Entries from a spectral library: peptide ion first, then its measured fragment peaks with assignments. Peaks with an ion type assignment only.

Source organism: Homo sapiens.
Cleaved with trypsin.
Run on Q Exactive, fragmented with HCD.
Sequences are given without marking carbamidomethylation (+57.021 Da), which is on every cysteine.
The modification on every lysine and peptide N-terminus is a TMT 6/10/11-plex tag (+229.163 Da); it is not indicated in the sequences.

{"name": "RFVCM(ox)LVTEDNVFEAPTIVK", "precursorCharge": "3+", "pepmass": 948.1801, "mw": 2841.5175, "mz": [120.081,171.113,181.097,199.108,230.170,231.097,249.124,277.118,294.182,312.192,376.276,393.769,470.240,475.344,526.782,576.317,588.429,632.412,689.477,748.875,768.517,786.529,797.387,805.898,855.430,857.567,986.608,988.557,993.486,1087.630,1133.681,1151.633,1432.752,1546.784,1610.780], "intensity": [169,84,105,124,397,65,59,83,57,69,677,65,78,699,121,109,350,65,239,375,54,1000,80,458,153,273,159,69,55,90,169,72,108,96,61], "annotation": ["immonium F","PT-CO internal","PT-H2O internal","PT internal","whole tag","TE internal","FE-CO internal","FE internal","PTI-H2O internal","PTI internal","y1","y5++","b5++","y2","b6++","b7++","y3","b3","y4","b10++","y5-H2O","y5","b11-NH3++","b11++","b12++","y6","y7","b6-CH4SO","b14++","b7-CH4SO","y8","b7","b10-CH4SO","b11-CH4SO","b11"]}
Confidence: very high, 99%